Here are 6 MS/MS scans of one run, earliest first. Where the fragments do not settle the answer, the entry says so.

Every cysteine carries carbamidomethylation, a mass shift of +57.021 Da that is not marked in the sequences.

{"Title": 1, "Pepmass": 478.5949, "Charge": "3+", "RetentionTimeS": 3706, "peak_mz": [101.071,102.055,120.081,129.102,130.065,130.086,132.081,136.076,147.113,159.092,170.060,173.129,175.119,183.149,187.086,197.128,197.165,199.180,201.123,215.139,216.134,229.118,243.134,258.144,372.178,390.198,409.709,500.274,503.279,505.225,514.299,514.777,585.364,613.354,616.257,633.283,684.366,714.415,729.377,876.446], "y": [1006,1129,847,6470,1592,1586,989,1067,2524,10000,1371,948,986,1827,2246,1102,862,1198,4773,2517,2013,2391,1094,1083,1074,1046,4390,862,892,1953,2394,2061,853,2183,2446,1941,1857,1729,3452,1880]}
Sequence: VELSKFPEEVQK selected as M+1
Estimated confidence: very likely
Also possible: -
Fragment matches: imm(Q) (101.07), imm(E) (102.06), imm(F) (120.08), y1-H2O (129.10), y1-NH3 (130.09), y1 (147.11), a2 (201.12), b2 (229.12), y2-NH3 (258.14), y4 (503.28), y6 (729.38), y7 (876.45)

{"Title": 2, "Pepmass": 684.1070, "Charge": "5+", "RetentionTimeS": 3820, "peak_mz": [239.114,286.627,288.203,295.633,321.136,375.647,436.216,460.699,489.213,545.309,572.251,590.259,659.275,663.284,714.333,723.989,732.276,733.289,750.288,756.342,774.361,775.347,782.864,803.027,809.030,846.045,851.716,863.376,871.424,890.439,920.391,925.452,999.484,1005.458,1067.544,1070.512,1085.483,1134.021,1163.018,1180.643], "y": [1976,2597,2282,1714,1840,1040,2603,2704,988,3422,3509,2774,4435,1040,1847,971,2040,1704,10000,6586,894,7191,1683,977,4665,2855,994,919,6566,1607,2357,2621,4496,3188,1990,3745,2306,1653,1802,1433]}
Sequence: HTSYTCIGATGPCCATLHYGHAGAPNDQEIR selected as M+1
Estimated confidence: near certain
Also possible: -
Fragment matches: b2 (239.11), b5-H2O^2 (286.63), y2 (288.20), b5^2 (295.63), b6^2 (375.65), y7^2 (436.22), b8^2 (460.70), b4 (489.21), y4 (545.31), b5-H2O (572.25), b5 (590.26), y13^2 (714.33), y19^3 (723.99), b6-H2O (732.28), b6 (750.29), y20^3 (756.34), y21^3 (775.35), y14^2 (782.86), y22^3 (809.03), y24^3 (851.72), b7 (863.38), y7 (871.42), b8 (920.39), y17^2 (925.45), y9 (999.48), y18^2 (1005.46), y10 (1070.51), y19^2 (1085.48), y20^2 (1134.02)

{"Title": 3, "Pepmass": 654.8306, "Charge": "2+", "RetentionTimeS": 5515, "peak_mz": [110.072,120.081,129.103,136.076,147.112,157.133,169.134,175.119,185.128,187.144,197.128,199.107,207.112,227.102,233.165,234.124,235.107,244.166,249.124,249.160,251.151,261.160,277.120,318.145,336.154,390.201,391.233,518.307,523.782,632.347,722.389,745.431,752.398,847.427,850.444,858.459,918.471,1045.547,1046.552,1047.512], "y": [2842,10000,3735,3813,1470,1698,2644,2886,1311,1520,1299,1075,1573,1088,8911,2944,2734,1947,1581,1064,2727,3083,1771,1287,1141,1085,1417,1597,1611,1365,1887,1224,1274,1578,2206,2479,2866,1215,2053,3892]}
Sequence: IFEANLNDFPK selected as M+1
Estimated confidence: very likely
Also possible: -
Fragment matches: imm(F) (120.08), y1-H2O (129.10), y1 (147.11), a2 (233.17), y2 (244.17), b2 (261.16), b3 (390.20), y3 (391.23), y7 (847.43), y8 (918.47), y9 (1047.51)

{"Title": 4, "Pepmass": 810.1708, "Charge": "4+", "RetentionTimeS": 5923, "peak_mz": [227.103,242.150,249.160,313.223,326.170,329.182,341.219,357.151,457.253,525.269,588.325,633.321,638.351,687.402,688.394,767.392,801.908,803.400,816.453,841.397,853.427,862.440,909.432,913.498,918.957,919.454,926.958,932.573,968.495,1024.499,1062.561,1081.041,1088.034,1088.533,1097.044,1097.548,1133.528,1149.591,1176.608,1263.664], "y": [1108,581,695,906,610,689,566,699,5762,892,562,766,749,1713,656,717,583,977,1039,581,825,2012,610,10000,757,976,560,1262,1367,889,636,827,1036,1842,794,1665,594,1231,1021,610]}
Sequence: LAGVEYPVTPIHHQYMVTSSIPEVQALEK selected as M+1
Estimated confidence: very likely
Also possible: -
Fragment matches: internal PE (227.10), b3 (242.15), a4 (313.22), internal PEV (326.17), b4 (341.22), y8^2 (457.25), internal PEVQA (525.27), y5 (588.33), b6 (633.32), internal PEVQAL (638.35), y6 (687.40), y21^3 (803.40), y7 (816.45), b15^2 (853.43), y8 (913.50), b16^2 (918.96), b16^2 iso1 (919.45), b17^2 (968.50), b20-H2O^2 (1097.04), b20-NH3^2 (1097.55)

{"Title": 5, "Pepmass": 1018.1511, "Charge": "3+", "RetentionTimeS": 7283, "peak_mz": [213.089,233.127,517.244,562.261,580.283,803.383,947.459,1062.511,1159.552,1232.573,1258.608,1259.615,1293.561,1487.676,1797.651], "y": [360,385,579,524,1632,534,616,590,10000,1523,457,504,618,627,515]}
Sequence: GYNGGLPYKPDMASINDVPDEMNWVIR selected as M+1
Estimated confidence: toss-up
Also possible: -
Fragment matches: b6 (562.26), y9^2 (580.28), y7 (947.46), y8 (1062.51), y9 (1159.55), y10 (1258.61), y10 iso1 (1259.62), y12 (1487.68)

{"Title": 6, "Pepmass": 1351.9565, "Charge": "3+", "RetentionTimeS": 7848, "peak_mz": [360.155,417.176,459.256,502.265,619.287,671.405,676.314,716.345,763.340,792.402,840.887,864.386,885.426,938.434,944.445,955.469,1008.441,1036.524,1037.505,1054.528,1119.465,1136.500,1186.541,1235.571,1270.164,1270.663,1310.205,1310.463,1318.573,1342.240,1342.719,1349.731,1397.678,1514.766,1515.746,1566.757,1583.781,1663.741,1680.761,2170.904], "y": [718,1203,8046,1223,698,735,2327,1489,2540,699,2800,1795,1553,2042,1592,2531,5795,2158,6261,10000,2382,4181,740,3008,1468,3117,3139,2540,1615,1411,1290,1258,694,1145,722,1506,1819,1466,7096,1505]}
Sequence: QISQFHDVVPFDGLWIDMNEPSNFVQGSTSGCPNTK selected as M+2
Estimated confidence: toss-up
Also possible: QISQFHDVVPFDGLWIDMN[+0.9840]EPSNFVQGSTSGCPNTK selected as M+1, long shot
A deamidated peptide is hard to tell from a heavier isotope of the unmodified one.
Fragment matches for the leading candidate: internal PFD (360.16), internal PFDG (417.18), y4 (459.26), y5 (619.29), y6 (676.31), y7 (763.34), b14^2 (792.40), y16^2 (840.89), y8 (864.39), b15^2 (885.43), b8-NH3 (938.43), b8 (955.47), y10 (1008.44), b9-H2O (1036.52), b9-NH3 (1037.51), b9 (1054.53), y11-NH3 (1119.47), y11 (1136.50), b20^2 (1186.54), y12 (1235.57), b14-NH3 (1566.76), b14 (1583.78), y16-NH3 (1663.74), y16 (1680.76)

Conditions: The sample was obtained from Nematostella vectensis. The enzyme used for digestion was trypsin. Data were collected with HCD fragmentation on Q Exactive.